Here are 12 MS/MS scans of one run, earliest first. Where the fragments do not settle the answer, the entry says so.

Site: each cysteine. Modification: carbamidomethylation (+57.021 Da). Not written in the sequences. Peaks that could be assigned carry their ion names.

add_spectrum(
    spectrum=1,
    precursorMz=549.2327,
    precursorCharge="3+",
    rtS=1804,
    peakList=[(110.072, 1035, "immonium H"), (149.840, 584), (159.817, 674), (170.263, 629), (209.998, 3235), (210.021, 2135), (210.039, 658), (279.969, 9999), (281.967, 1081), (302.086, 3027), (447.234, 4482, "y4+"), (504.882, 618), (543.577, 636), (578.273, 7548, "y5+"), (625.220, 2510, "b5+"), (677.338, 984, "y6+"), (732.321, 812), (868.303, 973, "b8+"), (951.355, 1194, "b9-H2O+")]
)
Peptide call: HEDENAGDTVMGQSR [strong]
Precursor mass error: -2.1 ppm

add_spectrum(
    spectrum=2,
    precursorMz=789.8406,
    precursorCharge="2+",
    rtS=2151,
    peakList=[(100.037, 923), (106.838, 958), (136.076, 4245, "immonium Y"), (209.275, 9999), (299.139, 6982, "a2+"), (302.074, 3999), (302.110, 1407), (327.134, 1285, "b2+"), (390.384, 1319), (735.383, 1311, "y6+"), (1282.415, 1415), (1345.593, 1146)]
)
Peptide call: YYSGEEDGLDM[Oxidation]RK [weak]

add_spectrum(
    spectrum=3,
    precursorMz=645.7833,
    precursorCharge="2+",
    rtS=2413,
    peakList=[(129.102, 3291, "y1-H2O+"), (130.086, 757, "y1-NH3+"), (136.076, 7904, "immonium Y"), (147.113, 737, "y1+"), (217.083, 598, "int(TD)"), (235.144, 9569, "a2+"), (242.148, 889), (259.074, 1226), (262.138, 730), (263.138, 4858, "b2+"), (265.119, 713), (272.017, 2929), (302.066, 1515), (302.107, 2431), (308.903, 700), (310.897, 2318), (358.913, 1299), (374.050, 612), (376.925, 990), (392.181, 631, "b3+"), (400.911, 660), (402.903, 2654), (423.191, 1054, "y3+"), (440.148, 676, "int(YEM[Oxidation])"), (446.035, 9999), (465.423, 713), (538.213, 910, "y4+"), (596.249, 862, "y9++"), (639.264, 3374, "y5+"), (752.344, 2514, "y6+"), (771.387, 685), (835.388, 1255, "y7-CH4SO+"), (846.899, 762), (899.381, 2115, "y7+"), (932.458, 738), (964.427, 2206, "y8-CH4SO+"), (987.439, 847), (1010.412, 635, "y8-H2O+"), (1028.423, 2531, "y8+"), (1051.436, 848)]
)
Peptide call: VYEM[Oxidation]LTDM[Oxidation]EK [very strong]
Precursor mass error: +0.1 ppm

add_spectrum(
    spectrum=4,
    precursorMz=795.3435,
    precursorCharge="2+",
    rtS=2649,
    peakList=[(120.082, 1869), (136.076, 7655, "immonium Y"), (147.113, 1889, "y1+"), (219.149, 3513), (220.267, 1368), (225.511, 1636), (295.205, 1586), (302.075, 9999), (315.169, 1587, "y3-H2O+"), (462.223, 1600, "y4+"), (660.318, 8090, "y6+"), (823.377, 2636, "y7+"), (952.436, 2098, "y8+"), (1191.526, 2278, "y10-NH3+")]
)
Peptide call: MSYQQEYPTEEGK [strong]
Precursor mass error: +0.6 ppm

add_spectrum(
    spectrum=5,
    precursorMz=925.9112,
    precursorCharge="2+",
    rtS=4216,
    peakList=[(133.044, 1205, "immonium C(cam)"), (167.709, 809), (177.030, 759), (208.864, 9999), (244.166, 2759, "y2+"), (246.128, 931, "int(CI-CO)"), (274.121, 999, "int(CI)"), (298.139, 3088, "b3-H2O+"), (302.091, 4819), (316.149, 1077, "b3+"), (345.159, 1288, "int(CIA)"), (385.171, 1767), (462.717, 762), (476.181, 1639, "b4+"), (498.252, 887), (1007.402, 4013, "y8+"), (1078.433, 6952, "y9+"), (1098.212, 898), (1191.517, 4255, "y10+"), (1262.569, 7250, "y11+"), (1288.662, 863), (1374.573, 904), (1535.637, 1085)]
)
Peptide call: DTVCIALADETCEEPK [strong]
Precursor mass error: +0.3 ppm

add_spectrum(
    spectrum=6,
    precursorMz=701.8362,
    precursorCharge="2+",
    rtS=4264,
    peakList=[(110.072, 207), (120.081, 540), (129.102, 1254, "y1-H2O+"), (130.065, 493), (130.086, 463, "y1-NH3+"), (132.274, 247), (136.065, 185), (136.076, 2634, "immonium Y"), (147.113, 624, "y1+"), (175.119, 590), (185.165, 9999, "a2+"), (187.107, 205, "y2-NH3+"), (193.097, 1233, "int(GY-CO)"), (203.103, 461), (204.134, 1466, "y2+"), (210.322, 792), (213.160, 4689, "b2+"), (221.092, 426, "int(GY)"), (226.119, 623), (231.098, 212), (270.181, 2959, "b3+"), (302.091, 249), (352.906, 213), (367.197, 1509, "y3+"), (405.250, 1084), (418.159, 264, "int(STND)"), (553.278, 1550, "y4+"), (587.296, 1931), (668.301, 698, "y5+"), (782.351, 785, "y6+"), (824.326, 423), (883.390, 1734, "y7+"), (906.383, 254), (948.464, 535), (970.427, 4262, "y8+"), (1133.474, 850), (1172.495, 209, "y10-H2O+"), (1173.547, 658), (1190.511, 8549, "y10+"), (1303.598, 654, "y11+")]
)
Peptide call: VLGYSTNDWYGK [very strong]
Precursor mass error: +1.0 ppm

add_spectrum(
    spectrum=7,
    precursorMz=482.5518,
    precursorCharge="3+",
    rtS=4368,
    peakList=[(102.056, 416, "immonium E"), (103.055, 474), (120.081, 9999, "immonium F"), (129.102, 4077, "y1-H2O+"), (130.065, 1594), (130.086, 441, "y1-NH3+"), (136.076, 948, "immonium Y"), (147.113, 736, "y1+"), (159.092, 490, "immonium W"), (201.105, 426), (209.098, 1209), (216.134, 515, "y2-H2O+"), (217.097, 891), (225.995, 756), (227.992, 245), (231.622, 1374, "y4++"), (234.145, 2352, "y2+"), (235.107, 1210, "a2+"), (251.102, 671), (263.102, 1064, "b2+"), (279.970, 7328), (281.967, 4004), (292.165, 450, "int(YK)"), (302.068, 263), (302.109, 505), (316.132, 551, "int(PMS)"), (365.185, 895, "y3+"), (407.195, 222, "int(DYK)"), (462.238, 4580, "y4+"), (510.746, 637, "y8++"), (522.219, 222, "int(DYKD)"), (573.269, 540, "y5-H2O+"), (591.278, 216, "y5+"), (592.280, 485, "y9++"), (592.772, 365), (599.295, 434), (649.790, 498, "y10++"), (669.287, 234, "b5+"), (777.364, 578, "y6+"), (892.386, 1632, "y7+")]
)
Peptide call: FDYKDWEPMSK [very strong]
Precursor mass error: +0.2 ppm

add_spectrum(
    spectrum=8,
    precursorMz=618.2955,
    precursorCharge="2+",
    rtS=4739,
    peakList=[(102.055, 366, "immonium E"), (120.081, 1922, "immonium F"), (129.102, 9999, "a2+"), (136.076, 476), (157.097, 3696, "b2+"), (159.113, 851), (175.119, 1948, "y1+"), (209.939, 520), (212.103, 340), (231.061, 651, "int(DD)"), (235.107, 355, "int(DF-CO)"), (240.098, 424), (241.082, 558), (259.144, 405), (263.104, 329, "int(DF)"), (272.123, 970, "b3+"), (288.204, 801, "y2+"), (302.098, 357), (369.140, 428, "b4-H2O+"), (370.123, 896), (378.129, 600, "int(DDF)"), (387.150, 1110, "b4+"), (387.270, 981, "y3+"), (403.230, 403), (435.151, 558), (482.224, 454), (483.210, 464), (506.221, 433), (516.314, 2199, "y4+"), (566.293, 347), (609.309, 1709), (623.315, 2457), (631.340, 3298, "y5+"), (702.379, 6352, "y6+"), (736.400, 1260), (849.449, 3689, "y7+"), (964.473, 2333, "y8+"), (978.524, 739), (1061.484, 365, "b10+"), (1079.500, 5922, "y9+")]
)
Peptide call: GVDDFADEVIR [strong]
Precursor mass error: -5.3 ppm

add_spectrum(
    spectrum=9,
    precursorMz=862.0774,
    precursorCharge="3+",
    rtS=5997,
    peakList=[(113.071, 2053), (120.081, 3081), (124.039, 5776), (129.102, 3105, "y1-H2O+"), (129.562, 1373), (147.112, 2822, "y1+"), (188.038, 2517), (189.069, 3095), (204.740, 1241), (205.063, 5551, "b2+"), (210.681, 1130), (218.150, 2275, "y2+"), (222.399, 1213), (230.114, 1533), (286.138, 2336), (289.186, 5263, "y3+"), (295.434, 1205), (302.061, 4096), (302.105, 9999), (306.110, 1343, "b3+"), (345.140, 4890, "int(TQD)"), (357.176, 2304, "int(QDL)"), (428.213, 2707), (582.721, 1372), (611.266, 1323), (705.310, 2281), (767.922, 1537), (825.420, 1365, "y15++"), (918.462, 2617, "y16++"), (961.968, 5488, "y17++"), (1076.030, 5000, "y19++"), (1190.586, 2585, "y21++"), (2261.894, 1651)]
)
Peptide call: GM[Oxidation]TQDLSWDNAAEKYEEVLVAAK [strong]
Precursor mass error: -2.3 ppm

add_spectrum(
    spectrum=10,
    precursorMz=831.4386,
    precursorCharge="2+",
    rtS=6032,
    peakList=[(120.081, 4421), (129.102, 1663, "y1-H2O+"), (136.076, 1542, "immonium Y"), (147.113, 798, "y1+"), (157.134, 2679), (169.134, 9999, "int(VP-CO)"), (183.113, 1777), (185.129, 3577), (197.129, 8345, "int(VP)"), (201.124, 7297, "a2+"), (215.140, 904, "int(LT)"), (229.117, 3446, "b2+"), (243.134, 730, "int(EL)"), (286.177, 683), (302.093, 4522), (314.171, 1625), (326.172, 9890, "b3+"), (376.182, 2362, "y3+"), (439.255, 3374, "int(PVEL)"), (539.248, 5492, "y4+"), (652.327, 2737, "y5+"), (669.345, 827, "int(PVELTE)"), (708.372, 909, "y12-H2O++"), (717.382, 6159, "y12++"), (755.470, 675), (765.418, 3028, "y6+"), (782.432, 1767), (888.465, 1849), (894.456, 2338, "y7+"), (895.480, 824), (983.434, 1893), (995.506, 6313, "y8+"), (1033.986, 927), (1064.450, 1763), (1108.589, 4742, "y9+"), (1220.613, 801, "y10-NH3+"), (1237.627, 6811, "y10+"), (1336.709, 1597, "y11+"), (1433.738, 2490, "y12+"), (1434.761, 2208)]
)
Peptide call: EVPVELTELIYNDK [very strong]
Precursor mass error: +4.0 ppm

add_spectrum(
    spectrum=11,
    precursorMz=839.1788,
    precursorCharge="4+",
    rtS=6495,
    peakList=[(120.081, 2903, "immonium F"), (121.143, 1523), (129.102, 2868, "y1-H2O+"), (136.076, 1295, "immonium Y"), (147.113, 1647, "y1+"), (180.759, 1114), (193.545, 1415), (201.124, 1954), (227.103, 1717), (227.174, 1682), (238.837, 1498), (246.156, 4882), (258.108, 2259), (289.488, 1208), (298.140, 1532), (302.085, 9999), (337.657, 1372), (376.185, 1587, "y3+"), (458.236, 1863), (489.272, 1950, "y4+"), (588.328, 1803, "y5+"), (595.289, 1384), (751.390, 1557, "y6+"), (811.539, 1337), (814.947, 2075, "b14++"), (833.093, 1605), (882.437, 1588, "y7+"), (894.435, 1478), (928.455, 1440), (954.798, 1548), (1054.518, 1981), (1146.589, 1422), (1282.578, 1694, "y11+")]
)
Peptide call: KQFDVVEKDDVVILPAFGAGVDEMYVLNDK [strong]
Precursor mass error: -1.2 ppm

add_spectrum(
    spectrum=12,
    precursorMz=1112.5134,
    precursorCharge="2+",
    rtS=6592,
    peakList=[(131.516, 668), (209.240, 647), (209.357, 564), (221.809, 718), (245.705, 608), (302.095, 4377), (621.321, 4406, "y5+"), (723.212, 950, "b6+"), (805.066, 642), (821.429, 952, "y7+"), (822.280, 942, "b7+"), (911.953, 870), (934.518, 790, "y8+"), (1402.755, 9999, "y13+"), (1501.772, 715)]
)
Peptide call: TM[Oxidation]EDDDVPNSGLLSLPFMAR [strong]
Precursor mass error: -2.9 ppm

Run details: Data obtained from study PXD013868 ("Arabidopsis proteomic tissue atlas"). The sample is from Arabidopsis thaliana. Tissues homogenized, trypsin digested; full proteome fractionated by hydrophilic strong anion exchange (24 fractions), phosphopeptides IMAC-enriched and basic RP fractionated; native SEC (Superose 6, 80 fractions); DDA on Q Exactive HF. Enzyme used for proteolysis: trypsin. The instrument in this experiment was Q Exactive HF; ions were fragmented by HCD.